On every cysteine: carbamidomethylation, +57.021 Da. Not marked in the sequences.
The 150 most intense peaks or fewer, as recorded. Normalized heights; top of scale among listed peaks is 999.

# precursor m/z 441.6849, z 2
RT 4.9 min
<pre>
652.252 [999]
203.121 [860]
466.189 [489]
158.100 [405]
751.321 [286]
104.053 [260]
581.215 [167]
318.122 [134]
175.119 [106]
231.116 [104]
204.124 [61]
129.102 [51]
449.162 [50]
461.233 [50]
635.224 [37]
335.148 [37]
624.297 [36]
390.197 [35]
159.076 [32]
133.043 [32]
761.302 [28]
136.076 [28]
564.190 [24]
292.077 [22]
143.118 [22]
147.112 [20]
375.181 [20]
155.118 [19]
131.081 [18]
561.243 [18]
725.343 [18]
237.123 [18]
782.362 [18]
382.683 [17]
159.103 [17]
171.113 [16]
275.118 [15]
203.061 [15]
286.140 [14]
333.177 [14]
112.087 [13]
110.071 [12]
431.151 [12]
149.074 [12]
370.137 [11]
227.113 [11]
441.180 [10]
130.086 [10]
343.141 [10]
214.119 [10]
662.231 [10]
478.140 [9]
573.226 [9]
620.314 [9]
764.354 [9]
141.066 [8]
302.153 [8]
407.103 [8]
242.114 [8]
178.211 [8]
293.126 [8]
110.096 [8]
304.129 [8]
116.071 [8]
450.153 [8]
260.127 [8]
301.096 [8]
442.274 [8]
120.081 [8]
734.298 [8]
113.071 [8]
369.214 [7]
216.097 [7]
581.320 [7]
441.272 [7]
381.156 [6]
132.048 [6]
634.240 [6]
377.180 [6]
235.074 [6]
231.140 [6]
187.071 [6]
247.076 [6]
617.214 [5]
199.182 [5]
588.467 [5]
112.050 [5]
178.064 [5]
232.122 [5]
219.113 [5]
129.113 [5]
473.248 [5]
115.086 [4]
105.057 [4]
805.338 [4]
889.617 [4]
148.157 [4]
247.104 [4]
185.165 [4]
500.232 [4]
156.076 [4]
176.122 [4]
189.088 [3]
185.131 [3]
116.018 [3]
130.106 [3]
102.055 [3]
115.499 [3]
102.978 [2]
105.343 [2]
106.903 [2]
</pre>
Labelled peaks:
175.119  y1
335.148  y2
466.189  y3
581.215  y4
652.252  y5
751.321  y6
231.116  b2
302.153  b3
318.122  y2-NH3
449.162  y3-NH3
564.190  y4-NH3
634.240  y5-H2O
635.224  y5-NH3
734.298  y6-NH3
203.121  a2
143.118  VA-CO internal
159.076  AD-CO internal
171.113  VA internal
187.071  AD internal
247.076  DM internal
286.140  VAD internal
292.077  MC internal
407.103  DMC internal
478.140  ADMC internal
104.053  immonium M
112.087  immonium R-NH3
129.113  immonium R
133.043  immonium C(cam)
105.057  immonium M 13C
176.122  y1 13C
204.124  a2 13C
232.122  b2 13C
Putative IDs:
#1 MVADMCR (99%)
Elemental formula: C33H59N11O11S3 | Mass error: -0.6 ppm | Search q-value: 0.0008 | Neutral mass: 881.355 Da | Order not shown by the fragments: none

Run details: For digestion, trypsin was used. Which instrument? Orbitrap Fusion Lumos.